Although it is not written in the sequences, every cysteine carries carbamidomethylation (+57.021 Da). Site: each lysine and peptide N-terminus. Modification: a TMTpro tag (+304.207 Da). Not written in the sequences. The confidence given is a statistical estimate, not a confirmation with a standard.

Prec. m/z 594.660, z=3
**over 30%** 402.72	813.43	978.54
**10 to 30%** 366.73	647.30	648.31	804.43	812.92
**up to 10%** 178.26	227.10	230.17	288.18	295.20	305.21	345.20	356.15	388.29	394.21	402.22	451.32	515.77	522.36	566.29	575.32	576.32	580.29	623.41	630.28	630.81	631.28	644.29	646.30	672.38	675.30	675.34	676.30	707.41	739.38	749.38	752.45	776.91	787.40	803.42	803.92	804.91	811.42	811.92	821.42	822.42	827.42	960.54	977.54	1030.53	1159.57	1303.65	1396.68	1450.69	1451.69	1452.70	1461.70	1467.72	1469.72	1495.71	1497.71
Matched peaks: 451.32 (y1 +K); 522.36 (y2 +A); 623.41 (y3 +T); 752.45 (y4 +E); 978.54 (y6 +PE); 288.18 (b2(2+) +NR); 345.20 (b3(2+) +N); 804.43 (b4 +D); 402.72 (b4(2+)); 1030.53 (b6 +PE); 515.77 (b6(2+)); 1159.57 (b7 +E); 580.29 (b7(2+)); 630.81 (b8(2+) +T); 960.54 (y6-H2O); 672.38 (b3-NH3); 787.40 (b4-NH3); 394.21 (b4-NH3(2+)); 227.10 (internal-PE); 356.15 (internal-PEE); 305.21 (whole tag)
Possible identities:
1) NRNDPEETAK	confident, 99%
Formula: C62[13C]14H126N18[15N]4O26
Explained intensity: 49%
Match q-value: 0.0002
Source protein: Major vault protein (Mvp, Q9EQK5)
Location: 551-560
Neutral mass: 1780.958 Da
Residues whose order the peaks leave open: N1-R2, P5-E6

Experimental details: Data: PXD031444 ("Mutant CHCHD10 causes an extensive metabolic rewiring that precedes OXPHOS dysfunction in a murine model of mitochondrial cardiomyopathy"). organism=Mus musculus. Enzyme: trypsin. Spectra were acquired by HCD fragmentation; the instrument was Orbitrap Fusion Lumos.